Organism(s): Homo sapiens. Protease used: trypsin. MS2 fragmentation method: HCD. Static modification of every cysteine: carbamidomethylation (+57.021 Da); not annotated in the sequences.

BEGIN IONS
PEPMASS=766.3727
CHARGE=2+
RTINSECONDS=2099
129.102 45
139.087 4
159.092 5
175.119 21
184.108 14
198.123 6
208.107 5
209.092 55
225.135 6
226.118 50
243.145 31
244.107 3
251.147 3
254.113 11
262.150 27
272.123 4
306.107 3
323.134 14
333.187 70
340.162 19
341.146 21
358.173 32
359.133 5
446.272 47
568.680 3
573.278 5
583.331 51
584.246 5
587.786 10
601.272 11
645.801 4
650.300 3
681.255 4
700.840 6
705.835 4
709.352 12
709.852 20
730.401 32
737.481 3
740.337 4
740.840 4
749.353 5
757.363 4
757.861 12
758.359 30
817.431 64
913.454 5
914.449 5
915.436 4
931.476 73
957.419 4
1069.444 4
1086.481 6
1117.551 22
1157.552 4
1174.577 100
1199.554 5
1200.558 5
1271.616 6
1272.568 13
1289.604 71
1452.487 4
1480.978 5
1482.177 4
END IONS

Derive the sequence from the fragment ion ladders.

Since the precursor at m/z 766.3727 has charge 2+, its neutral mass is 1530.731 Da.

y ions read from the C-terminal end; the starting point is water plus a proton (19.018):
y1 175.119: +156.101 = R
y2 262.150: +87.031 = S
y3 333.187: +71.037 = A
y4 446.272: +113.085 = L/I
y5 583.331: +137.059 = H
y6 730.401: +147.070 = F
y7 817.431: +87.030 = S
y8 931.476: +114.045 = N
y9 1117.551: +186.075 = W
y10 1174.577: +57.026 = G
y11 1289.604: +115.027 = D
Beyond the last y ion, up to the whole peptide (MH+): 242.13 = a mass that would fit E + L/I, or K + N

b series read N-terminus first; origin at a proton (1.007):
b2 243.145: +242.138 = a mass that would fit E + L/I, or K + N
b3 358.173: +115.028 = D
b5 601.272: +243.099 = a mass that would fit D + Q, or E + N, or G + W
b ion 1086.481: +485.209 = a gap that this step does not resolve
b ion 1199.554: +113.073 = L/I
The last b ion falls 314.17 short of MH+ minus water, which corresponds to a mass that would fit K + W

Reading, N- to C-terminus: [242.138 Da]DGWNSFHLASR (unresolved stretches are given as masses). Each L may be isoleucine.

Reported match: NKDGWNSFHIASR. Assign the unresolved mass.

- NK: calculated 242.138, observed 242.138
Whole peptide: calculated 1530.733 Da, measured 1530.731.

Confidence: 99%
Labelled peaks: 159.09 is Imm-W, 175.12 is y1, 225.14 is b2-18, 226.12 is b2-17, 243.15 is b2, 244.11 is GW internal, 262.15 is y2, 333.19 is y3, 340.16 is b3-18, 341.15 is b3-17, 358.17 is b3, 359.13 is DGW internal, 446.27 is y4, 573.28 is a5, 583.33 is y5, 584.25 is b5-17, 587.79 is y10(2+), 601.27 is b5, 700.84 is y12-17(2+), 709.35 is y12(2+), 709.85 is y12(2+)+i, 730.40 is y6, 757.36 is p-18(2+), 757.86 is p-17(2+), 817.43 is y7, 913.45 is y8-18, 914.45 is y8-17, 931.48 is y8, 1069.44 is b9-17, 1086.48 is b9, 1117.55 is y9, 1157.55 is y10-17, 1174.58 is y10, 1199.55 is b10, 1200.56 is b10+i, 1272.57 is y11-17, 1289.60 is y11